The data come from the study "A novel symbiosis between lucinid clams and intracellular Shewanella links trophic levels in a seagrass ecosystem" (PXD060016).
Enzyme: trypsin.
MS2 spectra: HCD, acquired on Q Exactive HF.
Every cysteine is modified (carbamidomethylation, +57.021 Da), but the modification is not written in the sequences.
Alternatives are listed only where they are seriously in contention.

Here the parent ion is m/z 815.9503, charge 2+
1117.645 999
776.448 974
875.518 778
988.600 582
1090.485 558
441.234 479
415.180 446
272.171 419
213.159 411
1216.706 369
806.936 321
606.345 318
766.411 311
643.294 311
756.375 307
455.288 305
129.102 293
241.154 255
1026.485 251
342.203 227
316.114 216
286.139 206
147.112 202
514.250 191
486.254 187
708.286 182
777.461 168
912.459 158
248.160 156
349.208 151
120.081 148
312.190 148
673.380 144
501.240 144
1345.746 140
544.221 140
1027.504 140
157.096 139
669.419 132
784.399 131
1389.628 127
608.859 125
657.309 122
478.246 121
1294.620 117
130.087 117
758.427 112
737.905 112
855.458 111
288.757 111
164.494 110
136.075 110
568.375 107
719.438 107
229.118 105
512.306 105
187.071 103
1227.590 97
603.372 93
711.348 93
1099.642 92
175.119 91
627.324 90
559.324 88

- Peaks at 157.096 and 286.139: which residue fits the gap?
  Between the peaks lies a gap of 129.043, matching glutamate (E), for which the residue mass is 129.043.

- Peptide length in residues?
  15 residues long.

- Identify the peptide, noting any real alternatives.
  VGEEVEIVGIKETTK (very high)

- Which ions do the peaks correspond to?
  129.102 a2, 130.087 y1-NH3, 147.112 y1, 157.096 b2, 187.071 GE internal, 213.159 IV internal, 229.118 EV internal, 248.160 y2, 286.139 b3, 316.114 GEE internal, 342.203 VEI internal, 349.208 y3, 415.180 b4, 478.246 y4, 486.254 a5, 514.250 b5, 559.324 y10++, 606.345 y5, 608.859 y11++, 643.294 b6, 673.380 y12++, 737.905 y13++, 756.375 b7, 766.411 y14++, 776.448 y7, 806.936 precursor-H2O++, 875.518 y8, 912.459 b9, 988.600 y9, 1099.642 y10-H2O, 1117.645 y10, 1216.706 y11, 1345.746 y12